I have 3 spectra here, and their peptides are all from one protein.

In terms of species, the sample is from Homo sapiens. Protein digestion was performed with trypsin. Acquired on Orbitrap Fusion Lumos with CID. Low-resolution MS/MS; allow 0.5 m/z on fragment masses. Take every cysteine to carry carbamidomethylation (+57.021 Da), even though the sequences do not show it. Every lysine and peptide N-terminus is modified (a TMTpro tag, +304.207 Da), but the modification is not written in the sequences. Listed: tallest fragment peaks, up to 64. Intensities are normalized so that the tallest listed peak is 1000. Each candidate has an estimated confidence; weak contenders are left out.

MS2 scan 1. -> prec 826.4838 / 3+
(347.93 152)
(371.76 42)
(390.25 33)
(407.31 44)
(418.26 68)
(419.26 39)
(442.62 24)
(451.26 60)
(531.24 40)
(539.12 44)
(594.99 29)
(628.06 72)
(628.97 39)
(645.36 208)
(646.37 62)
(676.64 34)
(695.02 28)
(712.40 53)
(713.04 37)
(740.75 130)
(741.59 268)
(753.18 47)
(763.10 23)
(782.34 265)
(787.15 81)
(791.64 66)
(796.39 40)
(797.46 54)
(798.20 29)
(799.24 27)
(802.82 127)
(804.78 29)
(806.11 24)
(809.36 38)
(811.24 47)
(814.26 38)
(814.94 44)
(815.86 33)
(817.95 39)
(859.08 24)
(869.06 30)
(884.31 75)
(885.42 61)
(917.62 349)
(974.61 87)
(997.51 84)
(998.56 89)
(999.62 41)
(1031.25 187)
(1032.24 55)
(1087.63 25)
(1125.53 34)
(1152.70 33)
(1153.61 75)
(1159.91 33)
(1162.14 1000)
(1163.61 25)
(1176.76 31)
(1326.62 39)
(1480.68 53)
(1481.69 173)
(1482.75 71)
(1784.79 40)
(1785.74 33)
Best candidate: ILNPAAIPEGQFIDSRK
Est. probability: 99%
Peak identities: 347.93 y_3 2+, 390.25 a_1, 418.26 b_1, 451.26 y_1, 531.24 b_2, 645.36 b_3, 646.37 b_3 M+1, 740.75 y_10 2+, 796.39 b_5-NH3, 797.46 y_11 2+, 809.36 y_4, 997.51 b_7, 1480.68 y_10

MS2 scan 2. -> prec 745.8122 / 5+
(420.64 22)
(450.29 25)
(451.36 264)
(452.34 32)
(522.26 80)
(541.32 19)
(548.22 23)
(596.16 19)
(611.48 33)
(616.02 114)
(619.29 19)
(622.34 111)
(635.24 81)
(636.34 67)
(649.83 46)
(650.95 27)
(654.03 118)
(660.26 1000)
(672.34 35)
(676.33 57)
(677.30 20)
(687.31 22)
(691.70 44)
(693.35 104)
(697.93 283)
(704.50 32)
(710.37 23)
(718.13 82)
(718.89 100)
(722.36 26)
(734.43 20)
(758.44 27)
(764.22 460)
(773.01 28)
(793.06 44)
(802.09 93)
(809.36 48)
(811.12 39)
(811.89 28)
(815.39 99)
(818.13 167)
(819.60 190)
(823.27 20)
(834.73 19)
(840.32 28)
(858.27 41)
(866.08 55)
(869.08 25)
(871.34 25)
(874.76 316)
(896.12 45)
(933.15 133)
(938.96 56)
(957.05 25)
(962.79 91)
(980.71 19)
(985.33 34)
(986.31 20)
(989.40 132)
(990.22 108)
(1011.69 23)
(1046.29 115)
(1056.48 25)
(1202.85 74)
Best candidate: DQSPGKGTLEDQIIQANPALEAFGNAK
Est. probability: 99%
Peak identities: 420.64 y_5 2+, 451.36 y_1, 452.34 y_1 M+1, 522.26 y_2, 548.22 b_2, 635.24 b_3, 676.33 y_4-NH3, 677.30 y_4-NH3 M+1, 693.35 y_4, 818.13 y_13 2+, 874.76 y_14 2+, 933.15 b_12 2+, 989.40 b_13 2+, 1046.29 b_14 2+

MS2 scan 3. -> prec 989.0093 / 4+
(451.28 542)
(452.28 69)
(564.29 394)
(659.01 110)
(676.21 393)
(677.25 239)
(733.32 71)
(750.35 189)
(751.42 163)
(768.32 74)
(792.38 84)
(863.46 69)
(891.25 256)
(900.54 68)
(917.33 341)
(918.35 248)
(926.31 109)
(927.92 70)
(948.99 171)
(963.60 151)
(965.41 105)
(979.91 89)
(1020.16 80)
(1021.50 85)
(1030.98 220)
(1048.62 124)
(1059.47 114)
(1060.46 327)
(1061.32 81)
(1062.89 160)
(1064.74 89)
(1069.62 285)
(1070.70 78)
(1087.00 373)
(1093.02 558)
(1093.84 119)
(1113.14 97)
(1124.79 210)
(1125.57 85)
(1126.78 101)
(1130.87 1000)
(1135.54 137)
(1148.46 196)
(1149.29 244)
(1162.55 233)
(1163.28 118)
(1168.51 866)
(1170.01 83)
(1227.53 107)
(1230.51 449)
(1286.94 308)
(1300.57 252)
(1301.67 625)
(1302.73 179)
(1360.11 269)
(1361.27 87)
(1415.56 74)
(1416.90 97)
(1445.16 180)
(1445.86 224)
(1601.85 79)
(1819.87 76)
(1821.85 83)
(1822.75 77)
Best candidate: EEQAEPDGTEEADKSAYLM[Oxidation]GLNSADLLK
Est. probability: 99%
Peak identities: 451.28 y_1, 452.28 y_1 M+1, 564.29 y_2, 750.35 y_15 3+, 792.38 y_4, 863.46 y_5, 891.25 b_5, 1021.50 y_23 3+, 1060.46 b_14-H2O 2+, 1064.74 y_24 3+ or y_7, 1069.62 b_14 2+, 1113.14 b_15 2+, 1124.79 y_15 2+, 1130.87 y_26 3+, 1148.46 b_16 2+, 1230.51 b_17 2+, 1286.94 b_18 2+, 1360.11 b_19 2+, 1445.16 b_21 2+

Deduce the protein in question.
Myosin-7 (MYH7, P12883).